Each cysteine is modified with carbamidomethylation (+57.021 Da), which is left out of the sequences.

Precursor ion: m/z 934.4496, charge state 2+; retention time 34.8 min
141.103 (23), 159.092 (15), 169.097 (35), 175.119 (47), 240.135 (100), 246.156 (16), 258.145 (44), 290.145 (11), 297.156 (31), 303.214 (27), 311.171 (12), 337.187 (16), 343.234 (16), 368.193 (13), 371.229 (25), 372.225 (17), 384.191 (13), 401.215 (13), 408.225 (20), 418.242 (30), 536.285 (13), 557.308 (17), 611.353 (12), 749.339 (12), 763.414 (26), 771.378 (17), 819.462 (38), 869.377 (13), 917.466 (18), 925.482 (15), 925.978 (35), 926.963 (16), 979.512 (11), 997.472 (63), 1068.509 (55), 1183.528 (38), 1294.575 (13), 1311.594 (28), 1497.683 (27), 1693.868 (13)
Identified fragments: 303.214: y2 | 418.242: y3 | 771.378: y6 | 997.472: y8 | 1068.509: y9 | 1183.528: y10 | 1311.594: y11 | 1497.683: y12 | 749.339: y12^2+ | 258.145: b3 | 371.229: b4 | 557.308: b5 | 401.215: y3-NH3 | 1294.575: y11-NH3 | 240.135: b3-H2O | 343.234: a4 | 141.103: int. AP-CO | 169.097: int. AP | 159.092: immonium W
Matches:
1. GSLLWQDAPEHTDDRK [99%]
Calculated monoisotopic mass: 1866.8860 Da | Matched intensity: 60% | From protein: Putative cytochrome P450 (cyp7863, Q70AS3) | Protein positions: 85-100 | Measured neutral mass: 1866.885 Da

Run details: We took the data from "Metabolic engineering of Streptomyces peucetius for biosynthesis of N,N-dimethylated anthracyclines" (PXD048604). Source organism: Streptomyces peucetius subsp. caesius. Protease for the digest: trypsin. The spectra come from Q Exactive HF, and fragmentation was by HCD.